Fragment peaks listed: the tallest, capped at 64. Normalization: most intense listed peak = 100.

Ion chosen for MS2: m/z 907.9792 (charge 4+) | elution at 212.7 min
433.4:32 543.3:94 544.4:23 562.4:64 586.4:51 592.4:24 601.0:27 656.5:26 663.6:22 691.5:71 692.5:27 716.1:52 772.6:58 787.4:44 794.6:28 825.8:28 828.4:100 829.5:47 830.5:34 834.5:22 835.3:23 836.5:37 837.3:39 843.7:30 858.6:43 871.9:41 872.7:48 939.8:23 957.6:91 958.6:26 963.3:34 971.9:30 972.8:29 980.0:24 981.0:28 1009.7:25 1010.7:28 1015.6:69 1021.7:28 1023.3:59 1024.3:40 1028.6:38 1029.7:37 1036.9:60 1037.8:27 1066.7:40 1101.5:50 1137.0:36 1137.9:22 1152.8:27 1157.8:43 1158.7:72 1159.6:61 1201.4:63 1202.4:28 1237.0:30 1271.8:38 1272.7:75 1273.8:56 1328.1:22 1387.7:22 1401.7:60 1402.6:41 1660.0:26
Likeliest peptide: [TMT6plex]-QIDQEK[TMT6plex]SE[Methyl]LQASLEEAEASLEHEEGK[TMT6plex]
Certainty: 0.60
Alternatives: [TMT6plex]-QIDQE[Methyl]K[TMT6plex]SELQASLEEAEASLEHEEGK[TMT6plex] (0.25)
Positional isomers that this scan does not fully resolve.
Organism: Mus musculus
Measured neutral mass: 3627.888 Da
Ions assigned under the best match: {"y2": 433.4, "y3": 562.4, "b3": 586.4, "b6++ or y14+++": 601.0, "y4": 691.5, "y4 isotope": 692.5, "b8++": 716.1, "b9++": 772.6, "y5": 828.4, "y5 isotope": 829.5, "b10++": 836.5, "y6": 957.6, "y6 isotope": 958.6, "y23+++": 1015.6, "b23+++": 1023.3, "b14++": 1036.9, "b15++": 1101.5, "b16++": 1137.0, "y8": 1157.8, "b17++": 1201.4, "b18++": 1237.0, "b21++": 1401.7}

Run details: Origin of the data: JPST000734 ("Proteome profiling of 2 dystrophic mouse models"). Derived from Mus musculus. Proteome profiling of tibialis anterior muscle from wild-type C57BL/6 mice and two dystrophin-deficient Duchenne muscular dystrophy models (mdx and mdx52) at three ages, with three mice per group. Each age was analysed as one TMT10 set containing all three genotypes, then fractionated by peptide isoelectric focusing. Experimental condition: strain: C57BL/6 background; material: tibialis anterior muscle; health: mixed: healthy and Duchenne muscular dystrophy models; time: 16 weeks of age; multiplexed genotypes: wild type, mdx, mdx52 (3 mice each). The sample was digested using trypsin. Fragmentation by CID; spectra measured on Q Exactive. Fragment m/z values are accurate only to about 0.5.